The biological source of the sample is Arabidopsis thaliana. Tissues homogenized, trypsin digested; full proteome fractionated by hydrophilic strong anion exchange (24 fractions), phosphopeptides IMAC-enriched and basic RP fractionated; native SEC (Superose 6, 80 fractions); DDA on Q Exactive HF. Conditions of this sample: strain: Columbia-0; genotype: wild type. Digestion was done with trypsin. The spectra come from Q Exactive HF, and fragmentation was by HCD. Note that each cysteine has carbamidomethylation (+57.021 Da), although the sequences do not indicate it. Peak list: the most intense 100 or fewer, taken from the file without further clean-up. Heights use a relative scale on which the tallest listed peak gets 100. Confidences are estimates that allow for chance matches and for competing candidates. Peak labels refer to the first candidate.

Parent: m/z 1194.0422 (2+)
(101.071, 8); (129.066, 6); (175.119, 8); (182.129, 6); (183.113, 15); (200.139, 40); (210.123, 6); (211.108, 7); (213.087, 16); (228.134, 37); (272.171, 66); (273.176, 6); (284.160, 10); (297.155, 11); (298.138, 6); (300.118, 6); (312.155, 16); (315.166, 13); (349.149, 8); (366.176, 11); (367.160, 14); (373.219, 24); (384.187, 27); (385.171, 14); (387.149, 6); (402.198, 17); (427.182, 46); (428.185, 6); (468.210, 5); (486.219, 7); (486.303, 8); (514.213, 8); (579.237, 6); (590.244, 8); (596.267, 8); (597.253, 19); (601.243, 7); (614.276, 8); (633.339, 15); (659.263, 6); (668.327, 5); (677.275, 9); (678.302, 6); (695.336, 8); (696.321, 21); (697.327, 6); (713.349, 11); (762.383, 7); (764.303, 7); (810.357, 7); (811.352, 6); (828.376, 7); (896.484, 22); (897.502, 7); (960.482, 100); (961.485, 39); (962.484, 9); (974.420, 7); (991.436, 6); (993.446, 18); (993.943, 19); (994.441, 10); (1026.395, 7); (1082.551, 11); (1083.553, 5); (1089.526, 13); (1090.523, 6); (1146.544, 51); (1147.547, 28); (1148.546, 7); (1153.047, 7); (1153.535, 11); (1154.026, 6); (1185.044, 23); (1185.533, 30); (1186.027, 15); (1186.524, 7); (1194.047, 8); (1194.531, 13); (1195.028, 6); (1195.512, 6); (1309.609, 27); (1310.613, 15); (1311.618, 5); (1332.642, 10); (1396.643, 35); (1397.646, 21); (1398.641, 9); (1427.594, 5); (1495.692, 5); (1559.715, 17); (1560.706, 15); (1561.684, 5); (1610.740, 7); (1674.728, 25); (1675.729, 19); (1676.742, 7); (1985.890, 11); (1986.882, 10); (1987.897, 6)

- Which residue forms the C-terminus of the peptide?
  R = arginine.

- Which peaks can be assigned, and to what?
  - a(1)+, 101.071
- y(1)+, 175.119
- a(2)+, 200.139
- b(2)-H2O+, 210.123
- b(2)-NH3+, 211.108
- PD internal, 213.087
- b(2)+, 228.134
- y(2)+, 272.171
- y(2)+ iso1, 273.176
- b(3)-H2O+, 297.155
- b(3)-NH3+, 298.138
- SPD internal, 300.118
- PDV internal, 312.155
- b(3)+, 315.166
- y(3)+, 373.219
- b(4)-H2O+, 384.187
- b(4)-NH3+, 385.171
- SSPD internal, 387.149
- b(4)+, 402.198
- PDVD internal, 427.182
- PDVD internal iso1, 428.185
- y(4)+, 486.303
- PDVDY internal, 590.244
- b(6)-H2O+, 596.267
- b(6)-NH3+, 597.253
- b(6)+, 614.276
- y(5)+, 633.339
- PDVDYS internal, 677.275
- b(7)-H2O+, 695.336
- b(7)-NH3+, 696.321
- b(7)-NH3+ iso1, 697.327
- b(7)+, 713.349
- y(6)+, 762.383
- b(8)-H2O+, 810.357
- b(8)+, 828.376
- y(8)-CH4SO+, 896.484
- y(8)+, 960.482
- y(8)+ iso1, 961.485
- y(8)+ iso2, 962.484
- b(9)+, 991.436
- y(17)++, 993.446
- y(17)++ iso1, 993.943
- y(17)++ iso2, 994.441
- y(10)-CH4SO+, 1082.551
- y(10)-CH4SO+ iso1, 1083.553
- y(9)+, 1089.526
- y(9)+ iso1, 1090.523
- y(10)+, 1146.544
- y(10)+ iso1, 1147.547
- y(10)+ iso2, 1148.546
- precursor-H2O++, 1185.044
- y(11)+, 1309.609
- y(11)+ iso1, 1310.613
- y(11)+ iso2, 1311.618
- y(12)-CH4SO+, 1332.642
- y(12)+, 1396.643
- y(12)+ iso1, 1397.646
- y(12)+ iso2, 1398.641
- b(13)+, 1427.594
- y(13)+, 1559.715
- y(13)+ iso1, 1560.706
- y(14)-CH4SO+, 1610.740
- y(14)+, 1674.728
- y(14)+ iso1, 1675.729
- y(14)+ iso2, 1676.742
- y(17)+, 1985.890
- y(17)+ iso1, 1986.882
- y(17)+ iso2, 1987.897

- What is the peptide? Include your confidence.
  * QVSSPDVDYSYGEPTEM[+15.9949]LTPR (prob. 0.99)

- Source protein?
  Sucrose-phosphate synthase 1 (SPS1, Q94BT0), residues 221 to 241.